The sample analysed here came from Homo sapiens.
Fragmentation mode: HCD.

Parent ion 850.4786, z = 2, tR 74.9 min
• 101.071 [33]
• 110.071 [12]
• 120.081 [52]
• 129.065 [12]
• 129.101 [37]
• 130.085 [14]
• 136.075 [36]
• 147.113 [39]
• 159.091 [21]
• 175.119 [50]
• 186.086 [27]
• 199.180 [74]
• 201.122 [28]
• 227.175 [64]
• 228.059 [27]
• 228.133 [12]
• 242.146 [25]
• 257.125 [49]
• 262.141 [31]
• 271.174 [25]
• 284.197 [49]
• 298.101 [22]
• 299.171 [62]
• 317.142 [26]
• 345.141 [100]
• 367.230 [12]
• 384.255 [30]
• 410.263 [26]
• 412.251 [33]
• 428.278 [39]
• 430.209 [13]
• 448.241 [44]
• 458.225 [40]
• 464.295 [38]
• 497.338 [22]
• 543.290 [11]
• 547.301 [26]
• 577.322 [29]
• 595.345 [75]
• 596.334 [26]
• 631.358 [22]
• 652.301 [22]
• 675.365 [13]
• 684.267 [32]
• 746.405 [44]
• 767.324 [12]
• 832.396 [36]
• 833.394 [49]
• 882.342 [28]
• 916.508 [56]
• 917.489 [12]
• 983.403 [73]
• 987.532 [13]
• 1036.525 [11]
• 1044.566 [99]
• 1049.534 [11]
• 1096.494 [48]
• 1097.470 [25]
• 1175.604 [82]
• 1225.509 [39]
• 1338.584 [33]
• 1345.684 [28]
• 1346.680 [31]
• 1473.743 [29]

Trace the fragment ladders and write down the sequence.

Since the precursor at m/z 850.4786 has charge 2+, its neutral mass is 1698.943 Da.

Stepping through the y ions from the C-terminus, beginning from water plus a proton (19.018):
y1 147.113: +128.095 = K
y2 262.141: +115.028 = D
y4 448.241: +186.100 = a mass that would fit S + V
y5 547.301: +99.060 = V
y6 675.365: +128.064 = Q
y7 746.405: +71.040 = A
y9 916.508: +170.103 = a mass that would fit A + V, or G + L/I
y10 987.532: +71.024 = A
y11 1044.566: +57.034 = G
y12 1175.604: +131.038 = M
Step from the final y ion to the whole peptide (MH+): 524.35 = an unresolved gap

From the N-terminus, the b series, with one proton (1.007) as its origin:
b2 227.175: +226.168 = a mass that would fit L/I + L/I
b3 284.197: +57.022 = G
b 412.251: +128.054 = a mass that would fit Q, or A + G

Given the precursor mass, the b ion at 412.251 and the y ion at 1175.604 break bonds that are 113.10 apart: L/I

From these steps alone: [gap 226.168]G[gap 128.054]LMGA[gap 170.103]AQV[gap 186.100]DK. Each L may be isoleucine.

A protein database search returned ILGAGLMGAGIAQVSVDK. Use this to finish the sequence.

226.168: IL, 226.168 by calculation
128.054: AG, 128.059 by calculation
170.103: GI, 170.106 by calculation
186.100: SV, 186.100 by calculation
Total: 1698.934 Da calculated, 1698.943 Da from the precursor.

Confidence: near certain, 99%
Fragment assignments: 1044.566: y11+ | 1175.604: y12+ | 199.180: a2+ | 227.175: b2+ | 299.171: internal AQV | 916.508: y9+ | 284.197: b3+ | 746.405: y7+ | 448.241: y4+ | 147.113: y1+ | 129.101: y1-H2O+ | 412.251: b5+ | 101.071: immonium Q | 262.141: y2+ | 186.086: internal GAG | 547.301: y5+ | 130.085: y1-NH3+ | 987.532: y10+ | 675.365: y6+